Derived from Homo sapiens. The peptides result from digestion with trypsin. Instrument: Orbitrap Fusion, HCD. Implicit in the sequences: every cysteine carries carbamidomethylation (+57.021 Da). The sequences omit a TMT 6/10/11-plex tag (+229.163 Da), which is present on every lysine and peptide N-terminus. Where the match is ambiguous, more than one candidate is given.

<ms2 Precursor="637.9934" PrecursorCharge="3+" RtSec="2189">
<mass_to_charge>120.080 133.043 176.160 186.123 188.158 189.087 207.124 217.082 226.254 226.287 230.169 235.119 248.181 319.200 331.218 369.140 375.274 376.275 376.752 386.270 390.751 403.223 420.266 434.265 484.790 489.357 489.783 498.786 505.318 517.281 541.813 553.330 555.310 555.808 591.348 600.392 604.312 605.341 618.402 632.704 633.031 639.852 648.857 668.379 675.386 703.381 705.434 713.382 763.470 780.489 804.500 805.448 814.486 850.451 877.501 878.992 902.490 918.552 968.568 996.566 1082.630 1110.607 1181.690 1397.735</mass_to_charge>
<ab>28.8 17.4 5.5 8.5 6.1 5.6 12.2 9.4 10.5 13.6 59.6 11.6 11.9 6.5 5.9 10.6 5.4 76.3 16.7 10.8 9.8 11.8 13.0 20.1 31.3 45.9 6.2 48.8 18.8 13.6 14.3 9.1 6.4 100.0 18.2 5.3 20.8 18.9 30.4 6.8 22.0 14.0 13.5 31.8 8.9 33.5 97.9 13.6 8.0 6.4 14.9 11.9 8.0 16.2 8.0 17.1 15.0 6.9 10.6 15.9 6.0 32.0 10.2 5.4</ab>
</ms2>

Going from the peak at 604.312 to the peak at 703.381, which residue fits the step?
The match is valine (V): gap 99.069, residue mass 99.068.

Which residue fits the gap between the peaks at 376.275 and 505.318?
A difference of 129.043 is observed; it matches glutamate (E), residue mass 129.043.

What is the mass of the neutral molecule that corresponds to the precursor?
1910.958 Da. Working: subtract the proton mass 1.00728 from the m/z, then multiply by 3.

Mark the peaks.
376.28 → y1 +K
505.32 → y2 +E
668.38 → y3 +Y
403.22 → y4^2 +H
902.49 → y5 +P
331.22 → b1 +T
517.28 → b3 +AD
604.31 → b4 +S
703.38 → b5 +V
850.45 → b6 +F
675.39 → a5
120.08 → Imm-F
133.04 → Imm-C(cam)
230.17 → whole tag

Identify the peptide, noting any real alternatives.
TADSVFCPHYEK
Est. probability: 99%
Other candidates: none

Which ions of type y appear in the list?
y1, y2, y3, y4 and y5.

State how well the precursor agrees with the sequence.
The calculated value is m/z 637.9940, and the resulting error is -1.0 ppm.